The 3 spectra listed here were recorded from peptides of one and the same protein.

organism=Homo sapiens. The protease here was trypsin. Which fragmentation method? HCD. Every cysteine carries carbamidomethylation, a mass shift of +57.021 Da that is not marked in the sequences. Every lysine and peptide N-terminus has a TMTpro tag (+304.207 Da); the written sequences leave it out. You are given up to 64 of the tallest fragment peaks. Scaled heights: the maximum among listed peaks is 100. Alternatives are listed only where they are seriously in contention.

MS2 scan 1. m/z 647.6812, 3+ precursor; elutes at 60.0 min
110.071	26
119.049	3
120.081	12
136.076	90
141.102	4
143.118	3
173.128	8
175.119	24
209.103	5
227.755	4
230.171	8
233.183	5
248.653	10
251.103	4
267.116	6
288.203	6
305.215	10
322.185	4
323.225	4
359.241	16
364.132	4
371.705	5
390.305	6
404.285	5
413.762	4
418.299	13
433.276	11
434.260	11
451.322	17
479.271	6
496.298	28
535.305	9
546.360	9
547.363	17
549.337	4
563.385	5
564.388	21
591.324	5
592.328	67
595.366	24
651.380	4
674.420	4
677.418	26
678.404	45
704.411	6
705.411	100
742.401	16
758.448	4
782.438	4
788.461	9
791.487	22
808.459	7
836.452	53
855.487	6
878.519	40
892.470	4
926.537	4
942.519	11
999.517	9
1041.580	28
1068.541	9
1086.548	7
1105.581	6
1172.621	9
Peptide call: ETGLMYSIM(+15.99)VHALR, 0.99
Marked peaks:
y1: 175.12
y2: 288.20
y3: 359.24
y4: 496.30
y4^2: 248.65
y5: 595.37
y6: 742.40
y6^2: 371.71
y7: 855.49
y8: 942.52
y9: 1105.58
b1: 434.26
b2: 535.31
b3: 592.33
b4: 705.41
b5: 836.45
b6: 999.52
b7: 1086.55
y4-17: 479.27
y6-64: 678.40
y7-64: 791.49
y8-64: 878.52
y9-64: 1041.58
y10-64: 1172.62
b7-18: 1068.54
a4: 677.42
a5: 808.46
int. HA: 209.10
int. YS: 251.10
int. HAL: 322.19
imm. H: 110.07
imm. Y: 136.08
intact tag: 305.22

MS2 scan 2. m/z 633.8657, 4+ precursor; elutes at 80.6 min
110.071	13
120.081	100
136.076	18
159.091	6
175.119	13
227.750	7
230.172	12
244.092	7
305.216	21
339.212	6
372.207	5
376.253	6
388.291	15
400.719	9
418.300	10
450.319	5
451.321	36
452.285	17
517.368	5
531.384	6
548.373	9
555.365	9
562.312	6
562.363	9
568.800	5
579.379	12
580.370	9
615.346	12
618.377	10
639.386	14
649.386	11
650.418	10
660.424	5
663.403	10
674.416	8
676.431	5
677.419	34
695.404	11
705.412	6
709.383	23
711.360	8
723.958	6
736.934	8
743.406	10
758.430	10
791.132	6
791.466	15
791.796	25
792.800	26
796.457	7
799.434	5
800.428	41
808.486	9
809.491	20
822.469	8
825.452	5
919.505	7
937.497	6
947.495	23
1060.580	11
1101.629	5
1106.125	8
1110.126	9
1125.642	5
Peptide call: FYQGFLFSEKPEK, 0.99
Marked peaks:
y1: 451.32
y2: 580.37
y3: 677.42
y3^2: 339.21
y4^2: 555.37
y6^2: 663.40
y7^2: 736.93
b1: 452.29
b2: 615.35
b3: 743.41
b4: 800.43
b5: 947.50
b6: 1060.58
b10-18^2: 919.51
int. SEK: 649.39
int. FSEK: 796.46
imm. F: 120.08
imm. Y: 136.08
intact tag: 305.22

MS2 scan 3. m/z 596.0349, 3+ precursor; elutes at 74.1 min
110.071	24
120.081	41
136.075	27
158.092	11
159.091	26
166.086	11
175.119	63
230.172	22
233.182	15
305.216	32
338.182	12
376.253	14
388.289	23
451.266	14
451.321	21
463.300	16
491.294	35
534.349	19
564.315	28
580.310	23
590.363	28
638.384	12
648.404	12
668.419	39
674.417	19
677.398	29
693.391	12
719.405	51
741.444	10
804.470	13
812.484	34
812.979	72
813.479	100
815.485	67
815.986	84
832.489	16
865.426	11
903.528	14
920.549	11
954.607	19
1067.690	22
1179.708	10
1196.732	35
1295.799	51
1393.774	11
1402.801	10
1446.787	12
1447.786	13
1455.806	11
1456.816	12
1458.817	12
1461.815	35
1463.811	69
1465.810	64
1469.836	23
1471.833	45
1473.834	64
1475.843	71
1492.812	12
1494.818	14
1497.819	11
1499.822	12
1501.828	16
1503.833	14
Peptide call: WVELAKLYR, 0.99
Marked peaks:
y1: 175.12
y2: 338.18
y3: 451.27
y5: 954.61
y6: 1067.69
y6^2: 534.35
y7: 1196.73
y8: 1295.80
y8^2: 648.40
b1: 491.29
b2: 590.36
b3: 719.41
b4: 832.49
b5: 903.53
b6^2: 668.42
y1-17: 158.09
y7-17: 1179.71
a1: 463.30
imm. Y: 136.08
imm. W: 159.09
intact tag: 305.22

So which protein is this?
DNA-dependent protein kinase catalytic subunit (PRKDC, P78527).